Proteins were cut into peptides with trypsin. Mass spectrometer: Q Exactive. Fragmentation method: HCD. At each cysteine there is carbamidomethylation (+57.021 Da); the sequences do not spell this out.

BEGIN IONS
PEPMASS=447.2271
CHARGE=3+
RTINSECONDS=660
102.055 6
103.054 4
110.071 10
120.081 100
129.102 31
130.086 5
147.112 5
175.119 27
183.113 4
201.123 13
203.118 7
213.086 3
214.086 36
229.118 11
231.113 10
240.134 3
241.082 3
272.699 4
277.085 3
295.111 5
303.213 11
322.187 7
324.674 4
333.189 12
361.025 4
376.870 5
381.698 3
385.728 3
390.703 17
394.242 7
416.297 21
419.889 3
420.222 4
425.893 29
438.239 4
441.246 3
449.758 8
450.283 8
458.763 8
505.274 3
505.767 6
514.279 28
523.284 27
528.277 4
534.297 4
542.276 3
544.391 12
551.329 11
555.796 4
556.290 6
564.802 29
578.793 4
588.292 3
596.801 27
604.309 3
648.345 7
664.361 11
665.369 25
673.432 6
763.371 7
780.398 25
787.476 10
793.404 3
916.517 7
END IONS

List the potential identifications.
FM(+15.99)EENEKLKR
How sure: almost certain, 99%
Other candidates: -

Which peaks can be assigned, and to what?
immonium F at 120.081, y9-CH4SO++ at 564.802, parent-CH4SO+++ at 425.893, y8-H2O++ at 514.279, y9++ at 596.801, y8++ at 523.284, y1 at 175.119, y3 at 416.297, y4 at 544.391, y2 at 303.213, y6 at 787.476, b2-CH4SO at 231.113, y7-H2O++ at 449.758, y7++ at 458.763, y7 at 916.517, y6++ at 394.242, immonium E at 102.055, y5 at 673.432, b2 at 295.111, y4++ at 272.699, y6-NH3++ at 385.728, internal-M(+15.99)E at 277.085, y9-NH3++ at 588.292